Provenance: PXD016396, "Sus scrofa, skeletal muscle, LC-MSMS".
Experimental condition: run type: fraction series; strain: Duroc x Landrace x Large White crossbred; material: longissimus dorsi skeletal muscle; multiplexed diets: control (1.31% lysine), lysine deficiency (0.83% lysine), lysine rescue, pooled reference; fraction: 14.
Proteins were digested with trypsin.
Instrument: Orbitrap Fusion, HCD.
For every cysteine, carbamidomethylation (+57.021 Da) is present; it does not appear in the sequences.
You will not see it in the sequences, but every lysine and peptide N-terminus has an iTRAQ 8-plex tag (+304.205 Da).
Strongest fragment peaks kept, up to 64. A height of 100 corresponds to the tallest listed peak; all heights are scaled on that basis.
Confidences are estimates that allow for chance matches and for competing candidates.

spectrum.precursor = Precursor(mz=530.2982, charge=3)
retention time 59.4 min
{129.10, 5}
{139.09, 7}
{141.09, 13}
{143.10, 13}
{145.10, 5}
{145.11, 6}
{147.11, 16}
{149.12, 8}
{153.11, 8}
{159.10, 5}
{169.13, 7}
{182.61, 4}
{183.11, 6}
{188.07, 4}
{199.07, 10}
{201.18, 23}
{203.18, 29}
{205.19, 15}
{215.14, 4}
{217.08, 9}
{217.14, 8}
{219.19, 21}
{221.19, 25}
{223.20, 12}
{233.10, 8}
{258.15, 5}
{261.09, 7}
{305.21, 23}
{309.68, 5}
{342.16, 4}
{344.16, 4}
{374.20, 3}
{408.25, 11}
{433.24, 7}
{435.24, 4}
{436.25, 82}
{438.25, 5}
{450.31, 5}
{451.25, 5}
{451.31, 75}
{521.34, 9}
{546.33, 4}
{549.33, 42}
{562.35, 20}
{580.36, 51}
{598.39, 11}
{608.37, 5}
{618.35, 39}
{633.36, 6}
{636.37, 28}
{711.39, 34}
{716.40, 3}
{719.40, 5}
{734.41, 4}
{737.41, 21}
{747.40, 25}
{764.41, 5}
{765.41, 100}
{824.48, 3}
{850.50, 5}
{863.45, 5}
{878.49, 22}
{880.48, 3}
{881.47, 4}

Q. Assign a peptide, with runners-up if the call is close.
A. MLSEIMEK
Estimated confidence: very high

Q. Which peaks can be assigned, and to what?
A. 765.41: b4, 436.25: b1, 451.31: y1, 580.36: y2, 549.33: b2, 618.35: b3-H2O, 711.39: y3, 636.37: b3, 747.40: b4-H2O, 305.21: whole tag, 878.49: b5, 737.41: a4, 562.35: y2-H2O, 408.25: a1, 199.07: SE-H2O internal, 521.34: a2, 217.08: SE internal, 233.10: ME-CO internal, 261.09: ME internal, 850.50: a5, 608.37: a3, 824.48: y4